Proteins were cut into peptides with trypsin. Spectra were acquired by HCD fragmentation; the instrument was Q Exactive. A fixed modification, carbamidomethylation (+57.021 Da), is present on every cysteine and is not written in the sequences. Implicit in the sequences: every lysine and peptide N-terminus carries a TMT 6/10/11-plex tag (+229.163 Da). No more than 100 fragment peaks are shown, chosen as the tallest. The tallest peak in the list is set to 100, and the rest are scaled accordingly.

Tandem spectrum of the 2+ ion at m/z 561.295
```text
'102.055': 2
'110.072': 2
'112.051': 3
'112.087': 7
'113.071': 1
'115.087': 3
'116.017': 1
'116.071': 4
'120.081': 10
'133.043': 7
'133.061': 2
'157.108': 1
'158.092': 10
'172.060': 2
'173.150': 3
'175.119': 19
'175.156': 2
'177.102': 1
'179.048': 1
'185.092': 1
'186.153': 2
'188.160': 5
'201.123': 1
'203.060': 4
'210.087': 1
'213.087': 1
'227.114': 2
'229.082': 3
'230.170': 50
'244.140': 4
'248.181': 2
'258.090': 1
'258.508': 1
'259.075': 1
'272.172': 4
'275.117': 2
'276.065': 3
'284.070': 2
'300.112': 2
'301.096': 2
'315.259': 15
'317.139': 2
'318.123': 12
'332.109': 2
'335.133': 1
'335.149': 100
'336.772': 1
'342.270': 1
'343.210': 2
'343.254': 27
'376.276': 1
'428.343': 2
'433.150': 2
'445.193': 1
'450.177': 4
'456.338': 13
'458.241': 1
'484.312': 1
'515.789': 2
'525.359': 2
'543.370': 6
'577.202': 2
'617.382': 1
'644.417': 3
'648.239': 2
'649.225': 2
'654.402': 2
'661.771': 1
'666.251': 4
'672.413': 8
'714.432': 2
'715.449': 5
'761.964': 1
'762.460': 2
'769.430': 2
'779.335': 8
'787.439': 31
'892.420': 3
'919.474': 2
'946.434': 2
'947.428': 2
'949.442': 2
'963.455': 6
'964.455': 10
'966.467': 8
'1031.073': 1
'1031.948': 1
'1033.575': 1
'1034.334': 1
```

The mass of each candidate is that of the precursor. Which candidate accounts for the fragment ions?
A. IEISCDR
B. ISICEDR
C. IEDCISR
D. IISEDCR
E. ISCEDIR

Pick D, IISEDCR.

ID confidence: confident
What each peak is:
102.055	E immonium
112.087	R-NH3 immonium
133.043	C(cam) immonium
157.108	y1-H2O
158.092	y1-NH3
175.119	y1
201.123	internal IS
230.170	intact tag
276.065	internal DC
315.259	a1
317.139	y2-H2O
318.123	y2-NH3
332.109	internal SED
335.149	y2
343.254	b1
428.343	a2
433.150	y3-NH3
445.193	internal ISED
450.177	y3
456.338	b2
525.359	b3-H2O
543.370	b3
644.417	a4
648.239	y5-H2O
649.225	y5-NH3
654.402	b4-H2O
666.251	y5
672.413	b4
769.430	b5-H2O
779.335	y6
787.439	b5